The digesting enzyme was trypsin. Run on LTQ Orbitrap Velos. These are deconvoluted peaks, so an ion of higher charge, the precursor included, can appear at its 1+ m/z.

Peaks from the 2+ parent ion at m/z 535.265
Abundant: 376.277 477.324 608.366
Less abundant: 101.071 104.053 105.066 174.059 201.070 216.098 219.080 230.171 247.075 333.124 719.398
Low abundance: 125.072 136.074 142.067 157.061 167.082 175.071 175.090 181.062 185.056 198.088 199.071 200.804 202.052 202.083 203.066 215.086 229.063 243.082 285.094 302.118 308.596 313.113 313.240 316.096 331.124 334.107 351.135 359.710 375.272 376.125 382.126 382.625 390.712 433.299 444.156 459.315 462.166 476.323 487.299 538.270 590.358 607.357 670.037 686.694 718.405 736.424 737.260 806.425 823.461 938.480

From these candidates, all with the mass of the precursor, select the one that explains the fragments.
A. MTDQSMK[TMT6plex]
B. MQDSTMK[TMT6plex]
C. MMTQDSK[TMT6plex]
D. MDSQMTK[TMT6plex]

Answer: D, MDSQMTK[TMT6plex].

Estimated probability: 99%
Annotation: 101.071 -> imm Q, 104.053 -> imm M, 175.071 -> internal DS-CO, 185.056 -> internal DS-H2O, 198.088 -> internal SQ-H2O, 203.066 -> internal DS, 216.098 -> internal SQ, 219.080 -> a2, 229.063 -> b2-H2O, 230.171 -> intact tag, 247.075 -> b2, 313.113 -> internal DSQ-H2O, 316.096 -> b3-H2O, 331.124 -> internal DSQ, 334.107 -> b3, 359.710 -> y4-H2O++, 376.277 -> y1, 444.156 -> b4-H2O, 459.315 -> y2-H2O, 462.166 -> b4, 477.324 -> y2, 590.358 -> y3-H2O, 608.366 -> y3, 719.398 -> y4-NH3, 736.424 -> y4, 806.425 -> y5-NH3, 823.461 -> y5, 938.480 -> y6